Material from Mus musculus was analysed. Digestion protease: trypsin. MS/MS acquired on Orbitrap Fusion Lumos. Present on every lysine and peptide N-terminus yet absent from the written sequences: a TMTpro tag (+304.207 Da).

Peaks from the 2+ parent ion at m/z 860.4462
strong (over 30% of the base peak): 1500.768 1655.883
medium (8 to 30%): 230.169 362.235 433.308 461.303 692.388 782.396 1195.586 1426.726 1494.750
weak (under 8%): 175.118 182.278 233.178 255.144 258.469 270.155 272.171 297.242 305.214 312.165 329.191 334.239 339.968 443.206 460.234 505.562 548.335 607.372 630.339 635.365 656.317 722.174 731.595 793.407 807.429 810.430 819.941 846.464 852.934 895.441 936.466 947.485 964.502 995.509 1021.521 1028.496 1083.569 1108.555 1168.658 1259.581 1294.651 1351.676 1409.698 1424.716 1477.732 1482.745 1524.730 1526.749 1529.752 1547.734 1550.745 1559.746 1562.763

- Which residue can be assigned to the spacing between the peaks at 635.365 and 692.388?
  The gap comes to 57.023. The residue that fits is glycine (G), residue mass 57.021.

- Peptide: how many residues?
  Residues: 15.

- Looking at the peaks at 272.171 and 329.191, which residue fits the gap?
  For a gap of 57.020, the match is glycine (G), with residue mass 57.021.

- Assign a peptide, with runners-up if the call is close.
  GVSSGPGPM[Oxidation]GLMGPR - 99%

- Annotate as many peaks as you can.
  {"y1": 175.118, "y2-NH3": 255.144, "y2": 272.171, "intact tag": 305.214, "y3-NH3": 312.165, "y3": 329.191, "a1": 334.239, "b1": 362.235, "a2": 433.308, "y4-NH3": 443.206, "y4": 460.234, "b2": 461.303, "b3": 548.335, "a4": 607.372, "y6": 630.339, "b4": 635.365, "b5": 692.388, "y8-CH4SO": 810.430, "b7": 846.464, "y10-CH4SO": 964.502, "y11-CH4SO": 1021.521, "y10": 1028.496, "b10-CH4SO": 1083.569, "y12-CH4SO": 1108.555, "y13-CH4SO": 1195.586, "y13": 1259.581, "y14-CH4SO": 1294.651}

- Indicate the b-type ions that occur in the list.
  b1, b2, b3, b4, b5 and b7.